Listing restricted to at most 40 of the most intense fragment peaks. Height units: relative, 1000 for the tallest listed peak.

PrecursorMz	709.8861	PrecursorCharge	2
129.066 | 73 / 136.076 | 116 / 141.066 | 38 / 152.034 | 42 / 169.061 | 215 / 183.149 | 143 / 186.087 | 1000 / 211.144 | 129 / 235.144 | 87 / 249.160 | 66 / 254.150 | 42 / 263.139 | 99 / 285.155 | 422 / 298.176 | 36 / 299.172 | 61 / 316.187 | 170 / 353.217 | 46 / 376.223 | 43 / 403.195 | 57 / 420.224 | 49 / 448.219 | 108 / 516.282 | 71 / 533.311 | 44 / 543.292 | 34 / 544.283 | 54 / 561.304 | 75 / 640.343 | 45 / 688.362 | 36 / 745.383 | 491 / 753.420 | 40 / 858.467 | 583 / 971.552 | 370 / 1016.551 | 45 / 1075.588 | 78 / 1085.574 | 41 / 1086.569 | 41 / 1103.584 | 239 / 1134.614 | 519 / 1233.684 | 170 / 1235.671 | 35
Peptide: GQVYILGRESPLS - 0.99
Molecular formula: C63H103N17O20 | Matched intensity: 89% | Cleavages seen: 8 of 12 | Source protein: Argininosuccinate synthase (ASS1, P00966) | Location: 356-368 | Organism: Homo sapiens | Precursor neutral mass: 1417.758 Da | Order taken from the database: G1-Q2, R8-E9, P11-S13
Explained peaks:
* 136.076 = Y immonium
* 169.061 = b2-NH3
* 183.149 = int(PL-CO)
* 186.087 = b2
* 211.144 = int(PL)
* 235.144 = int(VY-CO)
* 263.139 = int(VY)
* 285.155 = b3
* 298.176 = y3-H2O
* 316.187 = y3
* 376.223 = int(VYI)
* 420.224 = a4
* 448.219 = b4
* 533.311 = a5
* 543.292 = b5-H2O
* 561.304 = b5
* 688.362 = y6
* 745.383 = y7
* 858.467 = y8
* 971.552 = y9
* 1016.551 = b9
* 1075.588 = a10
* 1085.574 = b10-H2O
* 1086.569 = b10-H2O 13C
* 1103.584 = b10
* 1134.614 = y10
* 1233.684 = y11

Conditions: Source organism: Homo sapiens. The sample: method: Q Exactive, LC-MS/MS. How were the ions fragmented? By HCD.